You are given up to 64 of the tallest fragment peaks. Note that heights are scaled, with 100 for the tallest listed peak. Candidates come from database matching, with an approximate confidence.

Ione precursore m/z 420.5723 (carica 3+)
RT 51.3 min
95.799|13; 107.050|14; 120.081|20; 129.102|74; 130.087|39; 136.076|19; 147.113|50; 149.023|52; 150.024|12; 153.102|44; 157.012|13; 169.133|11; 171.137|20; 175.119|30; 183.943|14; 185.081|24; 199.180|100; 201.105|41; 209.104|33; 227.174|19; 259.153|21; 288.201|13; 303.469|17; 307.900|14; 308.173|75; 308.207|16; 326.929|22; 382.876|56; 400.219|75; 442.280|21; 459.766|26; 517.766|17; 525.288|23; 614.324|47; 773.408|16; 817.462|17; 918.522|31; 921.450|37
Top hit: IPMTSDGLKAVK
How sure: 0.90
Modified residues: none; Calculated mass: 1258.6955 Da; Precursor mass error: -0.3 ppm; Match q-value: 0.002; Species: Bacillus atrophaeus
Annotation: y1-H2O at 129.102; y11 3+ at 382.876; y1 at 147.113; y1-NH3 at 130.087; y9 at 918.522; y9 2+ at 459.766; y10 2+ at 525.288; y8 at 817.462; y6 2+ at 308.207

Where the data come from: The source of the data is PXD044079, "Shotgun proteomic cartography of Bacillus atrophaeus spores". The biological source of the sample is Bacillus atrophaeus ATCC 9372. Protein digestion was performed with trypsin. Instrument used: Q Exactive HF.